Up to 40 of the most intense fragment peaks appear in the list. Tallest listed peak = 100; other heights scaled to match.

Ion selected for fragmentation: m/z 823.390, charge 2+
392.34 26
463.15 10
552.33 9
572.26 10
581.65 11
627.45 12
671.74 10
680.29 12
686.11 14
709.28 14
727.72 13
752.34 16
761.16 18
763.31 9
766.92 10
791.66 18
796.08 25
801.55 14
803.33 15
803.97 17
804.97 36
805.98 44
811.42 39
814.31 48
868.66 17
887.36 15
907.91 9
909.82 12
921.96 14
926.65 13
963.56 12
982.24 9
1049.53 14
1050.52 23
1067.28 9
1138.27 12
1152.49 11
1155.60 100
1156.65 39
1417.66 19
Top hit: VEYVPYEVDGAYNK (prob. 0.90)
Modified residues: none
Intensity explained: 31%
Cleavages seen: 4 of 13
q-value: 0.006
Observed mass: 1644.765 Da
Residues whose order the peaks leave open: V1-E2, P5-D9, G10-K14
What each peak is:
| m/z | ion |
|---|---|
| 552.33 | y5 |
| 1155.60 | y10 |
| 1417.66 | y12 |
| 392.34 | b3 |
| 814.31 | parent-H2O(2+) |
| 1156.65 | y10 isotope |

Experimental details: Origin (species): Ceratopteris richardii. Conditions of this sample: run type: fraction series; material: frond extract; extract: native extract, size exclusion chromatography. Digestion enzyme: trypsin. Mass spectrometer used: Orbitrap Fusion. Low-resolution MS/MS; allow 0.5 m/z on fragment masses.